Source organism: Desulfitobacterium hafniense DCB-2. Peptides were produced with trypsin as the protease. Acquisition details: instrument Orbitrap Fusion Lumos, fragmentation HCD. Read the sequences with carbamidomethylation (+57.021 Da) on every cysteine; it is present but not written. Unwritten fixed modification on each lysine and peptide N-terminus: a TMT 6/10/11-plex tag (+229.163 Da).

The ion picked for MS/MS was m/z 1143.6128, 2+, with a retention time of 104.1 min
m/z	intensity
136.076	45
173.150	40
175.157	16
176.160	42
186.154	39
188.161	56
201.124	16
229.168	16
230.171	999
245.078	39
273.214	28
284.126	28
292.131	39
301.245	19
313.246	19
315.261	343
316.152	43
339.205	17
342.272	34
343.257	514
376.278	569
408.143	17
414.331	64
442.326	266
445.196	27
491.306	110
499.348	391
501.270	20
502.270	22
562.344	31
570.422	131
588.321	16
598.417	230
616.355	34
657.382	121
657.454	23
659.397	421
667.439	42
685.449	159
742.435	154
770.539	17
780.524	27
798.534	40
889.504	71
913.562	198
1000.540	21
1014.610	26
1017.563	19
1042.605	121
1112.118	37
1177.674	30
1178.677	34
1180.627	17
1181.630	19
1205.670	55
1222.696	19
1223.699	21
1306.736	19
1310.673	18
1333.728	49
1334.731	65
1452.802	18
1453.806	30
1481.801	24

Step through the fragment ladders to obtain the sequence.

The precursor appears at m/z 1143.6128 with charge 2+; its neutral mass is 2285.211 Da.

Stepping through the y ions from the C-terminus, beginning from water plus a proton (19.018):
y1 376.278: +357.260 = K(+229.16)
y2 491.306: +115.028 = D
y3 562.344: +71.038 = A
y4 659.397: +97.053 = P
Whole peptide (MH+) minus the last y ion: 1626.82 = a stretch that the mass alone does not identify

b ladder as read from the N-terminus, with a proton (1.007) as the base:
b1 343.257: +342.250 = L/I with the terminal +229.16
b2 442.326: +99.069 = V
b3 499.348: +57.022 = G
b4 598.417: +99.069 = V
b5 685.449: +87.032 = S
b6 798.534: +113.085 = L/I
b7 913.562: +115.028 = D
b8 1042.605: +129.043 = E
b9 1205.670: +163.065 = Y
b10 1333.728: +128.058 = Q

Joining the ladders at b 1333.728 and y 659.397: 294.10 = possibly F + M(+15.99), or M + Y (order not shown)

Combined: LVGVSLDEYQ<294.10>PADK. These steps give only the mass of each gap. L = Leu or Ile.

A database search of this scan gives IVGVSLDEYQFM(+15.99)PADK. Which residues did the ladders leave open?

294.10: FM(+15.99), 294.104 by calculation
Total: 2285.202 Da calculated, 2285.211 Da from the precursor.

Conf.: 99%
Peak annotations: {"136.076": "imm Y", "201.124": "internal SL", "230.171": "whole tag", "245.078": "internal DE", "284.126": "internal PAD", "292.131": "internal YQ", "315.261": "a1", "316.152": "internal SLD", "343.257": "b1", "376.278": "y1", "408.143": "internal DEY", "414.331": "a2", "442.326": "b2", "445.196": "internal SLDE", "491.306": "y2", "499.348": "b3", "562.344": "y3", "570.422": "a4", "598.417": "b4", "657.454": "a5", "659.397": "y4", "667.439": "b5-H2O", "685.449": "b5", "742.435": "y5-CH4SO", "770.539": "a6", "780.524": "b6-H2O", "798.534": "b6", "889.504": "y6-CH4SO", "913.562": "b7", "1014.610": "a8", "1017.563": "y7-CH4SO", "1042.605": "b8", "1177.674": "a9", "1178.677": "a9 iso1", "1180.627": "y8-CH4SO", "1181.630": "y8-CH4SO iso1", "1205.670": "b9", "1333.728": "b10", "1334.731": "b10 iso1"}